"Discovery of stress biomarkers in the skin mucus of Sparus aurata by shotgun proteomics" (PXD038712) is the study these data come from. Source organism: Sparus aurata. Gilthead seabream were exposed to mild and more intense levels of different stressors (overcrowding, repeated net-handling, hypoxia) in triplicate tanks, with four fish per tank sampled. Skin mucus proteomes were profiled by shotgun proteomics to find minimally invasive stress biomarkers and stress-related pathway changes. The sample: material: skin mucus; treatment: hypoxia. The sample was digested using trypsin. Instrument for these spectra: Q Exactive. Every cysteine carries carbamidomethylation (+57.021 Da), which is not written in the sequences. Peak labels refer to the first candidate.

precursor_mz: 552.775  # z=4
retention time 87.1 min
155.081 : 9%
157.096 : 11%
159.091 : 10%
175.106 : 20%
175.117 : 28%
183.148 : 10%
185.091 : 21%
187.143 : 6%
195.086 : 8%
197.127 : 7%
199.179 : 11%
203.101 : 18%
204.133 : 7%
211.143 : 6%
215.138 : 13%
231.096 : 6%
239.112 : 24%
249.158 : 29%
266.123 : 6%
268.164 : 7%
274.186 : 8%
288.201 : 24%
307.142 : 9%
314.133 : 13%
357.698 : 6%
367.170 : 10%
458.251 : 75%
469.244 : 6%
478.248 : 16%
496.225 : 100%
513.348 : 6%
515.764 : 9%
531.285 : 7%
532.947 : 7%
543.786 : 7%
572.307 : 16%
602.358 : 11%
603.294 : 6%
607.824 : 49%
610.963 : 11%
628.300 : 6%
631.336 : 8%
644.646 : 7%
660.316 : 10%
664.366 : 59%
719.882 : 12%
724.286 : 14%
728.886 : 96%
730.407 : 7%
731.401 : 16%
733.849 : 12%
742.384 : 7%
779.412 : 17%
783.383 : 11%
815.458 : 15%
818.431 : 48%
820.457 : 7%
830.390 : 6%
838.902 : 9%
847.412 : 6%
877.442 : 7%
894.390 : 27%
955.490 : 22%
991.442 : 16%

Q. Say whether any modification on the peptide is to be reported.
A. No, there is none to report.

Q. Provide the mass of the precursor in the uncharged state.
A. 2207.071 Da [(m/z − 1.00728) × 4].

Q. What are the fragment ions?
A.
* 175.117 = y1 +R
* 274.186 = y2 +V
* 602.358 = y5 +TNI
* 731.401 = y6 +E
* 818.431 = y7 +S
* 955.490 = y8 +H
* 478.248 = y8++
* 603.294 = y10++ +SY
* 660.316 = y11++ +N
* 733.849 = y12++ +F
* 783.383 = y13++ +V
* 847.412 = y14++ +Q
* 610.963 = y15+++ +H
* 644.646 = y16+++ +T
* 742.384 = b6
* 469.244 = y8-H2O++
* 838.902 = y14-NH3++
* 249.158 = a2
* 367.170 = THQ internal

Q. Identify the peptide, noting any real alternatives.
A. YLTHQVFNSYHSETNIVR
Probability: 0.99